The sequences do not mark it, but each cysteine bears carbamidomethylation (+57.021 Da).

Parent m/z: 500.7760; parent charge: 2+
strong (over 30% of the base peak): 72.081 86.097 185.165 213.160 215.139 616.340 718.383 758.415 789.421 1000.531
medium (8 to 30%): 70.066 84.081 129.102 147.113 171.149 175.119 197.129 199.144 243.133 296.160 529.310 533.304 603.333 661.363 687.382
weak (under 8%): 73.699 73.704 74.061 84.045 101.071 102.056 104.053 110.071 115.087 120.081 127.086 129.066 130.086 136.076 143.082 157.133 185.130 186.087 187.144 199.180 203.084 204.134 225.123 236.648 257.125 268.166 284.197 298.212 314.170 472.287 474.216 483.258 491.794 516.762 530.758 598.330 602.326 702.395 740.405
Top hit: EIAASGPISR
Confidence: confident, 99%
Formula: C42H73N13O15; Monoisotopic mass: 999.5349 Da; Share of listed intensity explained: 35%; Backbone bonds with an ion: 6 of 9; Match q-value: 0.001; Protein match: Eukaryotic translation initiation factor 4E nuclear import factor 1 (NEMVEDRAFT_v1g248360, A7T0K1); Residues the ladder does not order: E1-I2, P7-S9
Matched peaks: 70.066 (Imm-P); 84.045 (Imm-E-H2O); 86.097 (Imm-L/I); 102.056 (a1); 175.119 (y1); 215.139 (a2); 225.123 (b2-H2O); 243.133 (b2); 268.166 (internal GPI); 296.160 (b3-H2O); 314.170 (b3); 472.287 (y4); 529.310 (y5); 598.330 (y6-H2O); 616.340 (y6); 687.382 (y7); 740.405 (y8-H2O); 758.415 (y8)

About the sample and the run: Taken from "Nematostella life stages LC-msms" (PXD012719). Sample species: Nematostella vectensis. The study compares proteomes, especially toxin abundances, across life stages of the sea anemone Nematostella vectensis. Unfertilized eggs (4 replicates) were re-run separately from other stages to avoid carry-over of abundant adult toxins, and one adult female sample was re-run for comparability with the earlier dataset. The proteins underwent trypsin digestion. Tandem mass spectra were obtained on Q Exactive. Processing: isotope clusters collapsed and converted to charge 1; other peaks left as measured.